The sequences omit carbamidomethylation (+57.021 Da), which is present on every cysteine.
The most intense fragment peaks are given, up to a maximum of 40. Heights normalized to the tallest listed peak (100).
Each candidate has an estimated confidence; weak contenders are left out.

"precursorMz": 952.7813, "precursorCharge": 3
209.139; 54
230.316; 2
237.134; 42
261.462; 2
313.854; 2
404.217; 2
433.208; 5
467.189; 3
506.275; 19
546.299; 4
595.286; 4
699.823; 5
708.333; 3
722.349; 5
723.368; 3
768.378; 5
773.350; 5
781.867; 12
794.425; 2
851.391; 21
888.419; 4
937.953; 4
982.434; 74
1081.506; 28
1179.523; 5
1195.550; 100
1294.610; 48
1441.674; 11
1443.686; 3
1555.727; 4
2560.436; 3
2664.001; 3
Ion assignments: 1195.55 -> y10; 982.43 -> y8; 209.14 -> a2; 1294.61 -> y11; 237.13 -> b2; 1081.51 -> y9; 851.39 -> y7; 506.28 -> y4; 781.87 -> b13++; 1441.67 -> y12; 722.35 -> y6; 699.82 -> b12-NH3++; 773.35 -> b13-NH3++; 1555.73 -> y13; 937.95 -> b16++; 888.42 -> b15++; 595.29 -> b5; 467.19 -> b4; 708.33 -> b12++; 794.43 -> b7
Match: HVDDKAKEYNTNFVNVMETDSMLR
How sure: 99%
PTMs: none; Monoisotopic mass: 2855.3218 Da; Precursor mass error: +0.1 ppm; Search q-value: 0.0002; Source protein: succinate dehydrogenase (sdhA, A0A060HMQ1); Species: Nitrososphaera viennensis; Precursor neutral mass: 2855.322 Da; Order not fixed by the main ion series: H1-V2, A6-K7, E8-T11, T19-D20, S21-R24

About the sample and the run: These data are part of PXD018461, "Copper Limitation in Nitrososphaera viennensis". The sample was taken from Nitrososphaera viennensis EN76. The sample: strain: EN76; material: cells; treatment: copper limitation (TETA chelator); time: 13 days; extract: TRIzol protein extract. Proteolysis was carried out with trypsin. The mass spectrometer used for acquisition was Q Exactive Plus. Note that fragments of known charge are reported as if singly charged.